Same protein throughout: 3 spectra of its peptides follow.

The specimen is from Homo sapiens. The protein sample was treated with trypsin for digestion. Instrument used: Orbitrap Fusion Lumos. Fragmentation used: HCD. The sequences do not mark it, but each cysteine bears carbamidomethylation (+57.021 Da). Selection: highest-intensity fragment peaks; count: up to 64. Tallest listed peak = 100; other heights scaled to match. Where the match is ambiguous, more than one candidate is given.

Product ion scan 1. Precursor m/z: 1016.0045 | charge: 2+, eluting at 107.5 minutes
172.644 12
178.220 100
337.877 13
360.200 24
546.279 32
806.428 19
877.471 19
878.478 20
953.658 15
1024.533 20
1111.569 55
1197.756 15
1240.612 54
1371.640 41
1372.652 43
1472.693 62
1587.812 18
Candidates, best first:
- LSASSLTMESFAFLWAGGR - 99%
Fragment matches:
- y13, 1472.693
- y10, 1111.569
- y11, 1240.612
- b13, 1372.652
- y12, 1371.640
- y5, 546.279
- y4, 360.200
- y8 iso1, 878.478
- y9, 1024.533
- y8, 877.471
- y7, 806.428

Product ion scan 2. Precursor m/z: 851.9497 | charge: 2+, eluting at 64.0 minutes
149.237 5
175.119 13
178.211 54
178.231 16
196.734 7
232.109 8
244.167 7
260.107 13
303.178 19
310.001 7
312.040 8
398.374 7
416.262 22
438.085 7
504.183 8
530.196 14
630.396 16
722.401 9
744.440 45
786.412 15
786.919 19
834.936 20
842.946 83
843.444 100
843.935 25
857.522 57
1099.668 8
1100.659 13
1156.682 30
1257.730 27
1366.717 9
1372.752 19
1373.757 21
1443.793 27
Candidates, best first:
- QMADTGK[+114.0429]LNTLLQR - 99%
Fragment matches:
- parent-17(2+), 843.444
- parent-18(2+), 842.946
- y7, 857.522
- y6, 744.440
- y9, 1156.682
- y12, 1443.793
- y10, 1257.730
- y3, 416.262
- y11 iso1, 1373.757
- y2, 303.178
- y11, 1372.752
- y5, 630.396
- b5-17, 530.196
- b2, 260.107
- y1, 175.119
- y12(2+), 722.401
- y8, 1099.668
- a2, 232.109

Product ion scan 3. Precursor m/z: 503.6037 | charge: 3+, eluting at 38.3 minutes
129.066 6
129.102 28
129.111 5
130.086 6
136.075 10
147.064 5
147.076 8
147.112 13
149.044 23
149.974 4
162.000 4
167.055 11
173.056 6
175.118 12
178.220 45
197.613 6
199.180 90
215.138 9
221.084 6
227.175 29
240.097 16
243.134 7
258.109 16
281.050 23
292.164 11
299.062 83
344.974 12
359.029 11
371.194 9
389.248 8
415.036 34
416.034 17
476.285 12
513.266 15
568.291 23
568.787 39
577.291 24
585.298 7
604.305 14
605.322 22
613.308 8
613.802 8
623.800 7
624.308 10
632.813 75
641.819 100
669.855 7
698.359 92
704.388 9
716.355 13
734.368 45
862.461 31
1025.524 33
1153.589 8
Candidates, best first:
- LLEQYKEESK[+114.0429]K - 99%
Fragment matches:
- y9(2+), 641.819
- y10(2+), 698.359
- a2, 199.180
- y9-18(2+), 632.813
- y5, 734.368
- y8-17(2+), 568.787
- y7, 1025.524
- y6, 862.461
- b2, 227.175
- y1-18, 129.102
- y8(2+), 577.291
- y8-18(2+), 568.291
- y4, 605.322
- internal EQ, 258.109
- internal EQ-18, 240.097
- y7(2+), 513.266
- y5-18, 716.355
- y1, 147.112
- y3, 476.285
- internal YK, 292.164
- imm Y, 136.075
- internal LE-28, 215.138
- internal LEQ, 371.194
- y2, 389.248
- y8, 1153.589
- internal LE, 243.134
- y1-17, 130.086

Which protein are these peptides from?
Heterogeneous nuclear ribonucleoprotein U (HNRNPU, Q00839).

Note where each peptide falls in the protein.
LSASSLTMESFAFLWAGGR (306-324), QMADTGKLNTLLQR (545-558), LLEQYKEESKK (665-675).

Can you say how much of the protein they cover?
The coverage comes to 44 of 825 residues, or 5%.